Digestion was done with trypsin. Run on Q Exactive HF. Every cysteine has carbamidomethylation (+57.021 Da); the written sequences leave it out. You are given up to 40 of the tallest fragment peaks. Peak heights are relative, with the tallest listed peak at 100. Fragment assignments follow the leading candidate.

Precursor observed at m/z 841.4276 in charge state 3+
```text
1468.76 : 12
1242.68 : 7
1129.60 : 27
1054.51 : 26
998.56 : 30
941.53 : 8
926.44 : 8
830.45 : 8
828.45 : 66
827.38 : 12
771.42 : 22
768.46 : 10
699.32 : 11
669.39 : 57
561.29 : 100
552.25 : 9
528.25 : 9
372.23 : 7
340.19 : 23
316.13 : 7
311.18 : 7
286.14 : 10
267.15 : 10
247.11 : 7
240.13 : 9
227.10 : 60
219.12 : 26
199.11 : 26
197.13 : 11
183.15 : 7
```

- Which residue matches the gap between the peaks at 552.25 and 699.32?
  The gap comes to 147.07. The residue that fits is phenylalanine (F), residue mass 147.07.

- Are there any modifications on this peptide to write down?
  Yes, the following: oxidation on M1.

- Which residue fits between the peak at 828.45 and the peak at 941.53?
  The gap equals 113.08 and corresponds to leucine or isoleucine (L/I), which has a residue mass of 113.08.

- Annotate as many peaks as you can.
  y5+ = 561.29 | y7+ = 771.42 | y8+ = 828.45 | y9+ = 941.53 | y10+ = 998.56 | y11+ = 1129.60 | y12+ = 1242.68 | y14+ = 1468.76 | b2+ = 247.11 | b5+ = 552.25 | b6+ = 699.32 | b8+ = 827.38 | b9+ = 926.44 | b10+ = 1054.51 | b3-H2O+ = 316.13 | a2+ = 219.12 | int PE-CO = 199.11 | int PE = 227.10 | int PST = 286.14 | int PEI = 340.19 | int PEIMG = 528.25

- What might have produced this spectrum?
  M[Oxidation]VSFAFAGVQPEIMGIGPIPSTEK (confidence 99%)

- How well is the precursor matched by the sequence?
  Calculation gives m/z 841.4272, hence an error of +0.5 ppm.

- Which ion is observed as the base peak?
  The peak at m/z 561.29 is the ion y5+, which here means the last 5 residues (PSTEK), charge 1+.

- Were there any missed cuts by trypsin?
  There are none.